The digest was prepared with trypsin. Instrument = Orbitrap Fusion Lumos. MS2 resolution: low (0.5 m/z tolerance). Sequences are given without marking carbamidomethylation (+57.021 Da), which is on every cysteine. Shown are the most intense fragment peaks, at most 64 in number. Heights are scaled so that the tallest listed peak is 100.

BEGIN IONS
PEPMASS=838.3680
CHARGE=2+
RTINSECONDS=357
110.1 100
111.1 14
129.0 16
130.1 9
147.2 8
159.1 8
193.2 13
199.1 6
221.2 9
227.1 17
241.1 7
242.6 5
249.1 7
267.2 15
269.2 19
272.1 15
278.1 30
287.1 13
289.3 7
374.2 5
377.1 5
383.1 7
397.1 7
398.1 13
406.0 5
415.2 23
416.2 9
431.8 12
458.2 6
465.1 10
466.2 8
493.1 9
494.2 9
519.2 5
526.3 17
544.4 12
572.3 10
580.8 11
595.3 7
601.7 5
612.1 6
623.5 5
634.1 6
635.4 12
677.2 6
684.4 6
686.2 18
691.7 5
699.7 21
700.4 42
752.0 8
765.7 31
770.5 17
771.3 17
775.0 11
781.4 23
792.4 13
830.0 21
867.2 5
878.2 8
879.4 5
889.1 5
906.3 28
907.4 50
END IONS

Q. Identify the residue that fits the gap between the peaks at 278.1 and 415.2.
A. Observed 137.1, residue mass 137.1, matched to histidine (H).

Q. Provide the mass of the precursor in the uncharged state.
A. Subtract 1.00728 from the m/z and multiply the result by 2: 1674.721 Da.

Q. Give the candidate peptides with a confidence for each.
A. DRWNGYNPEEHMK [very high]

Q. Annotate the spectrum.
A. 110.1 imm H, 129.0 y1-18, 147.2 y1, 159.1 imm W, 272.1 b2, 278.1 y2, 415.2 y3, 458.2 b3, 526.3 y4-18, 572.3 b4, 612.1 b5-17, 765.7 b12(2+), 792.4 b6, 906.3 b7